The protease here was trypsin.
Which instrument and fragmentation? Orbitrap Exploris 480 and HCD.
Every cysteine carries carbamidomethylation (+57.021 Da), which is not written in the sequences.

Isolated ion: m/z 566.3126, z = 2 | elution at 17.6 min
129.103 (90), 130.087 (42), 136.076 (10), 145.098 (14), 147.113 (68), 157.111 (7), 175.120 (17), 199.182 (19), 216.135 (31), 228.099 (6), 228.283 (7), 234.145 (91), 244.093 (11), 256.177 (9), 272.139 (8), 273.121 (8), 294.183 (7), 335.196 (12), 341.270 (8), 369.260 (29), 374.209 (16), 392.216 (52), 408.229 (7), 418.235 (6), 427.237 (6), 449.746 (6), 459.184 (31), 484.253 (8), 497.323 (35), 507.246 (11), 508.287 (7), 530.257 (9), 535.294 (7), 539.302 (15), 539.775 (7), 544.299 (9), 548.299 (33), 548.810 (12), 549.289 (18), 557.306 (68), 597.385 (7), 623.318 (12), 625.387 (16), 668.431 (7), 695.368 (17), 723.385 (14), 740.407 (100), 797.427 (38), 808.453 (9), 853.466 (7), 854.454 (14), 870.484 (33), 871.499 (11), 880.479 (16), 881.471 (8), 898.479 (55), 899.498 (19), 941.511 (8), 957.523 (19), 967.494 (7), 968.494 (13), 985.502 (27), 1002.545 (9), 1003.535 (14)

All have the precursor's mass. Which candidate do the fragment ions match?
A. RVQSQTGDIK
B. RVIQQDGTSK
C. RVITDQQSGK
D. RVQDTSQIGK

Result: B, RVIQQDGTSK.

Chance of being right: 99%
Explained peaks: 129.103 -> y1-H2O, 130.087 -> y1-NH3, 147.113 -> y1, 216.135 -> y2-H2O, 234.145 -> y2, 244.093 -> QD internal, 256.177 -> b2, 335.196 -> y3, 341.270 -> a3, 369.260 -> b3, 374.209 -> y4-H2O, 392.216 -> y4, 449.746 -> b8²⁺, 484.253 -> b9-H2O²⁺, 497.323 -> b4, 507.246 -> y5, 557.306 -> parent-H2O²⁺, 597.385 -> a5, 625.387 -> b5, 723.385 -> b6-NH3, 740.407 -> b6, 797.427 -> b7, 870.484 -> a8, 880.479 -> b8-H2O, 898.479 -> b8, 967.494 -> b9-H2O, 968.494 -> b9-NH3, 985.502 -> b9